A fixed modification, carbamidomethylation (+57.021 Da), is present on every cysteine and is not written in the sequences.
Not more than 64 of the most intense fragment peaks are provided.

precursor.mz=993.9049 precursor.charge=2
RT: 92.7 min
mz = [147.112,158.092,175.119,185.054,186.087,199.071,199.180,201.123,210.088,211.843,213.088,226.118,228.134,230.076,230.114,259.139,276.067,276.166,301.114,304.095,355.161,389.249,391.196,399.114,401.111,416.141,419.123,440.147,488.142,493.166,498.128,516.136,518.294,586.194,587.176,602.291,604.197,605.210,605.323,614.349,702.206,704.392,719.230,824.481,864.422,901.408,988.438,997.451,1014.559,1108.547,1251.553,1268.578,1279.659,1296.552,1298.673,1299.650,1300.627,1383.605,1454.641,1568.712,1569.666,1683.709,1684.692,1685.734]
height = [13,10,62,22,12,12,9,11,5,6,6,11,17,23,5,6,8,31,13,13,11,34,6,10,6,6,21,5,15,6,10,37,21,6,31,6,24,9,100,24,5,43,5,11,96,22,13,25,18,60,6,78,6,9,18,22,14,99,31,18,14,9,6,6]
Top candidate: DGMDNADCIMCVSELTR [0.99]
Modified residues: only the fixed ones
Elemental formula: C76H127N23O31S4
Calculated mass: 1985.7951 Da
Error: +0.1 ppm
Bonds covered: 13 of 16
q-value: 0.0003
Fragment annotation: 158.092 = y1-NH3, 175.119 = y1, 186.087 = int NA, 230.076 = int DN, 259.139 = y2-NH3, 276.067 = int DC, 276.166 = y2, 301.114 = int DNA, 304.095 = b3, 389.249 = y3, 401.111 = b4-H2O, 416.141 = int DNAD, 419.123 = b4, 516.136 = b5-NH3, 518.294 = y4, 586.194 = b6-H2O, 587.176 = b6-NH3, 604.197 = b6, 605.323 = y5, 702.206 = b7-NH3, 704.392 = y6, 719.230 = b7, 864.422 = y7, 1108.547 = y9, 1251.553 = y10-NH3, 1268.578 = y10, 1383.605 = y11, 1454.641 = y12, 1683.709 = y14

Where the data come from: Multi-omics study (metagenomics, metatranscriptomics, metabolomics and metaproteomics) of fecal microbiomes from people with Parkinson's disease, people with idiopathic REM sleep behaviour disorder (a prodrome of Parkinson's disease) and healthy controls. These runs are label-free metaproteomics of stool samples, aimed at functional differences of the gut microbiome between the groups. The proteins underwent trypsin digestion. Run on Q Exactive HF.